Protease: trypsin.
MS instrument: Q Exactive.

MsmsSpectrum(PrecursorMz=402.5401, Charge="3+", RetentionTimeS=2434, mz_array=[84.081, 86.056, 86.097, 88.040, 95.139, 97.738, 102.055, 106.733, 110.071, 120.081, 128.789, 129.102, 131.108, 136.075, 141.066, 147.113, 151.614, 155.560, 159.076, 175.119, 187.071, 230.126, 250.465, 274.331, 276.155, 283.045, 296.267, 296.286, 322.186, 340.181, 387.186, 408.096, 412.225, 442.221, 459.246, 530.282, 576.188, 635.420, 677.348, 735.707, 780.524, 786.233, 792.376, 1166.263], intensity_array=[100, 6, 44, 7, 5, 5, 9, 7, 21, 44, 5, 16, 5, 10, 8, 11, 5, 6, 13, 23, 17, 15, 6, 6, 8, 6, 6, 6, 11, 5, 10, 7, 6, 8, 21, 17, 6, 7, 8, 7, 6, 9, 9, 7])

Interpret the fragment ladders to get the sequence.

Precursor m/z = 402.5401, charge = 3+, neutral mass = 1204.598 Da.

Series: y; read from: C-terminus; start: water plus a proton (19.018):
y1 175.119: +156.101 = R
y2 322.186: +147.067 = F
y3 459.246: +137.060 = H
y4 530.282: +71.036 = A
y5 677.348: +147.066 = F
y6 792.376: +115.028 = D
Remaining mass between the last y ion and MH+: 413.23 = a gap of unknown composition

Combined: (413.23 Da)DFAHFR. These steps give only the mass of each gap.

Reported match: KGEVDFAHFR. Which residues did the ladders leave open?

Gap 413.23 -> KGEV (413.227)
The peptide's calculated mass is 1204.599 Da.

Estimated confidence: 99%
Interpreted peaks:
* 84.081 = Imm-K-NH3
* 88.040 = Imm-D
* 102.055 = Imm-E
* 110.071 = Imm-H
* 120.081 = Imm-F
* 175.119 = y1+
* 230.126 = y3++
* 322.186 = y2+
* 442.221 = y3-NH3+
* 459.246 = y3+
* 530.282 = y4+
* 677.348 = y5+
* 792.376 = y6+